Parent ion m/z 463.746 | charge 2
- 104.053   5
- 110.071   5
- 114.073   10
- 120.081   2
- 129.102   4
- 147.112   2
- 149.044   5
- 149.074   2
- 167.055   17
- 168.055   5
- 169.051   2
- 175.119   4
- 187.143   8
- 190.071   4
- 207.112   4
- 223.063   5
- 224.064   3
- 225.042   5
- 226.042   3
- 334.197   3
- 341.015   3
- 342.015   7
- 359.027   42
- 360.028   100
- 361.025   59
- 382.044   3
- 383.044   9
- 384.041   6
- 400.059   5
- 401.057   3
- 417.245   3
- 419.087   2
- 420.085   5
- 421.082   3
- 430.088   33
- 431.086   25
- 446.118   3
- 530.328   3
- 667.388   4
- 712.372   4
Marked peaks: y1 +R (175.119), y3 +LE (417.245), y4 +L (530.328), y5 +H (667.388), y5^2 (334.197), immonium M (104.053), immonium H (110.071)
Candidates:
1. MQHLLER [good]
Molecular formula: C39H67N13O11S; Explained intensity: 6%; Neutral mass: 925.477 Da

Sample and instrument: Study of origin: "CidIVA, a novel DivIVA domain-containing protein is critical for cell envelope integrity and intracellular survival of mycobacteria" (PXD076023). Conditions of this sample: organism: Mycobacterium smegmatis; material: cell lysate immunoprecipitate; treatment: anti-FLAG pull-down; time: 12 h growth. Protease used: trypsin. Acquisition: HCD on orbitrap.